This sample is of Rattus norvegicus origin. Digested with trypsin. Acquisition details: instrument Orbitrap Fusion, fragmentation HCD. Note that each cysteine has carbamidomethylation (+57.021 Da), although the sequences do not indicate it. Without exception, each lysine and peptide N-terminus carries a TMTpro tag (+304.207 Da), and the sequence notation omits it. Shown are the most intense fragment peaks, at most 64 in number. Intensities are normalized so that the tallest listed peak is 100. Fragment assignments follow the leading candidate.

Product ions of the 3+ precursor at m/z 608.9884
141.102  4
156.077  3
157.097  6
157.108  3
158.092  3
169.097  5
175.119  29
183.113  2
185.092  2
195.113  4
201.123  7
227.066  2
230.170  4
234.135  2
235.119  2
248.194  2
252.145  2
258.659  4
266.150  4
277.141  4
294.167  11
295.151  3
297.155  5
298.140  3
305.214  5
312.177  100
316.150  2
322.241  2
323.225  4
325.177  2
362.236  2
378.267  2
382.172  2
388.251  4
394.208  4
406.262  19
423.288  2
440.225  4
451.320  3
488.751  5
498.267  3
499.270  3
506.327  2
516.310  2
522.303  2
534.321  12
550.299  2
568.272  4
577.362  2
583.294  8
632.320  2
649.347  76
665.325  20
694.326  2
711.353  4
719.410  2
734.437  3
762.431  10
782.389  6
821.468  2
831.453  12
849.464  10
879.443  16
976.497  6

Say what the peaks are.
mz,ion
312.177,y2
649.347,b3
175.119,y1
406.262,b1
879.443,y8
534.321,b2
831.453,b5-H2O
294.167,y2-H2O
849.464,b5
762.431,b4
583.294,y5
201.123,internal-IS
157.097,internal-GV
782.389,y7
976.497,y9
488.751,y9 2+
305.214,tag ion
169.097,internal-PA
297.155,internal-PAQ
568.272,internal-PAQGVD
266.150,internal-PPA
711.353,y6
141.102,internal-PA-CO
394.208,internal-PPAQ
440.225,y8 2+
195.113,internal-PP
295.151,y2-NH3
157.108,y1-H2O
734.437,a4
298.140,internal-DIS-H2O
158.092,y1-NH3
516.310,b2-H2O
185.092,internal-SP
632.320,b3-NH3
183.113,internal-IS-H2O
378.267,a1
550.299,internal-PPAQGV
694.326,y6-NH3
821.468,a5
506.327,a2
316.150,internal-DIS

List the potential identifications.
TQDISPPAQGVDHR
Match probability: 0.99

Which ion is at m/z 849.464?
m/z: 849.464 | Ion: b5 | Description: the first 5 residues (TQDIS), charge 1+

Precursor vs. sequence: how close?
Calculated m/z: 608.9890; error: -0.9 ppm.